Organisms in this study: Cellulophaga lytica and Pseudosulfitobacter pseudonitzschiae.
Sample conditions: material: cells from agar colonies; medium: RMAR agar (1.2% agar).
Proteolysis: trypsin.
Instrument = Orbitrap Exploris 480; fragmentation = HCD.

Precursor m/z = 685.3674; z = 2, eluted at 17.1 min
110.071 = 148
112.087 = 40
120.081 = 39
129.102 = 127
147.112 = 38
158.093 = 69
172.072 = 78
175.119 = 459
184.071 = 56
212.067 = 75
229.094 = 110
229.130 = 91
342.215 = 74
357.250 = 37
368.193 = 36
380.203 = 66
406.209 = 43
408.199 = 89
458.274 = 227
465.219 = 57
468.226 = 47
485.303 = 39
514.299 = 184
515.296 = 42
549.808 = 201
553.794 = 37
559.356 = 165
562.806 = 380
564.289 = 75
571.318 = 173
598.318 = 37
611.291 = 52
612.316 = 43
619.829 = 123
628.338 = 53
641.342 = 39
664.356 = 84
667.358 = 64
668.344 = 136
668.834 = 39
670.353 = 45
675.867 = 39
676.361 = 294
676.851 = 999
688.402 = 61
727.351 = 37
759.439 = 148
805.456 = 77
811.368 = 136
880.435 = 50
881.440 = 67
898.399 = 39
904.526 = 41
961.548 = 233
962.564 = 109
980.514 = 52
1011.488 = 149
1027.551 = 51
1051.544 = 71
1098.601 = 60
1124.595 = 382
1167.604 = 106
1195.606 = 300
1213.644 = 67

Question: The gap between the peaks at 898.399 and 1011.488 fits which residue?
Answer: Here the gap is 113.089, a match for leucine or isoleucine (L/I) with its residue mass of 113.084.

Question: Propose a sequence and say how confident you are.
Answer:
#1 NNPERAESILAR | 0.99

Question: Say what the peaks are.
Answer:
* 112.087 = imm. R-NH3
* 158.093 = y1-NH3
* 175.119 = y1
* 212.067 = b2-NH3
* 229.094 = b2
* 229.130 = y2-NH3
* 342.215 = y3-NH3
* 458.274 = y8^2
* 553.794 = b10-H2O^2
* 559.356 = y5
* 562.806 = y10-NH3^2
* 571.318 = y10^2
* 598.318 = b11^2
* 611.291 = b5
* 619.829 = y11-NH3^2
* 628.338 = y11^2
* 676.361 = precursor-H2O^2
* 676.851 = precursor-NH3^2
* 688.402 = y6
* 759.439 = y7
* 811.368 = b7
* 898.399 = b8
* 1011.488 = b9
* 1027.551 = y9-NH3
* 1124.595 = y10-NH3
* 1195.606 = b11

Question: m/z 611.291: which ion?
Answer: You are looking at b5 at m/z 611.291, which corresponds to the first 5 residues (NNPER), charge 1+.